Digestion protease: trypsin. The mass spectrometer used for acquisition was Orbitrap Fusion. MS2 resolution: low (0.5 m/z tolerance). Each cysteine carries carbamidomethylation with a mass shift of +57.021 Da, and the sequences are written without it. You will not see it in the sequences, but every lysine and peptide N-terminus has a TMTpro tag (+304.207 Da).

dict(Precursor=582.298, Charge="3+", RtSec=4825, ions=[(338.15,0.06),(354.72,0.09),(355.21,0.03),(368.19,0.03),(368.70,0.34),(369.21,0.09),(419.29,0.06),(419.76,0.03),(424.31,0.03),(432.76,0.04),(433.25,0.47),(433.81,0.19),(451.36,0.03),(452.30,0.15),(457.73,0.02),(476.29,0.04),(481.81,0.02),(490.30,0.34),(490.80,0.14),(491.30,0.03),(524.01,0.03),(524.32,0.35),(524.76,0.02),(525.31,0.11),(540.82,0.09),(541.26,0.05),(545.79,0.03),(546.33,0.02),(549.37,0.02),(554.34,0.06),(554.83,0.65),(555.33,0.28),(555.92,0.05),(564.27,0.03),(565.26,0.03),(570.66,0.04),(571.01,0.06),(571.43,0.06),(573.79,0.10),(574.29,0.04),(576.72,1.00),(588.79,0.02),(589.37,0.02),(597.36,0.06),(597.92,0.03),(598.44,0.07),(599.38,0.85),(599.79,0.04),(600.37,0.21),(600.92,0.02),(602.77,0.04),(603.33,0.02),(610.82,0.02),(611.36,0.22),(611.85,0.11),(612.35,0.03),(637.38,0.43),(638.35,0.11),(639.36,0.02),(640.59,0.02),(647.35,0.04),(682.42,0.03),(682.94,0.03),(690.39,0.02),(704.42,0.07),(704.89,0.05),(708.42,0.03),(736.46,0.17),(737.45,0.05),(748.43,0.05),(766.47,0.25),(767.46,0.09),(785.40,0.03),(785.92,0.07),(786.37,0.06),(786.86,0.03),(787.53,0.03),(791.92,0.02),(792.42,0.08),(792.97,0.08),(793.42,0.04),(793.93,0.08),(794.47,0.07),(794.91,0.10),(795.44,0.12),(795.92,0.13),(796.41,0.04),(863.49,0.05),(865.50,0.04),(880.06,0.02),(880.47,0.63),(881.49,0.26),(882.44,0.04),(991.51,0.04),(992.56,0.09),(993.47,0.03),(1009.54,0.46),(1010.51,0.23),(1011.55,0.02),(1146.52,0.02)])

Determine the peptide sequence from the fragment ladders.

Taking the precursor at m/z 582.298 with its charge of 3+, we get a neutral mass of 1743.872 Da.

Starting from water plus a proton (19.018), the y series reads from the C-terminus:
y2 338.15: +319.13 = a gap that fits R + Y (order open)
y3 524.32: +186.17 = W
y4 637.38: +113.06 = L/I
y5 766.47: +129.09 = E
y6 880.47: +114.00 = N
y7 1009.54: +129.07 = E
y8 1146.52: +136.98 = H
From the last y ion to the whole peptide (MH+): 598.36 = a gap that fits F + F, or F + M(+15.99), or M + Y, or M(+15.99) + M(+15.99), after taking off the terminal +304.21 (order open)

With a proton (1.007) as the starting point, the b ladder from the N-terminus reads:
b1 452.30: +451.29 = F with the terminal +304.21
b2 599.38: +147.08 = F
b3 736.46: +137.08 = H
b4 865.50: +129.04 = E

Putting the steps together: FFHENELW{319.13}. This is not a full sequence. I and L are not distinguished.

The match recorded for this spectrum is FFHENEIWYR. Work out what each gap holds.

YR accounts for the 319.13 gap (calc. 319.164).
Peptide mass: 1743.869 Da (calculated).

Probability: 0.99
Explained peaks:
y2: 338.15
y3: 524.32
y4: 637.38
y5: 766.47
y6: 880.47
y7: 1009.54
y8: 1146.52
y8^2+: 573.79
y9^2+: 647.35
b1: 452.30
b2: 599.38
b3: 736.46
b3^2+: 368.70
b4: 865.50
b4^2+: 433.25
b5^2+: 490.30
b6^2+: 554.83
b7^2+: 611.36
b8^2+: 704.42
a2: 571.43
a3: 708.42
p-18^3+: 576.72
y4 13C: 638.35
b3 13C: 737.45
y5 13C: 767.46
y6 13C: 881.49
y7 13C: 1010.51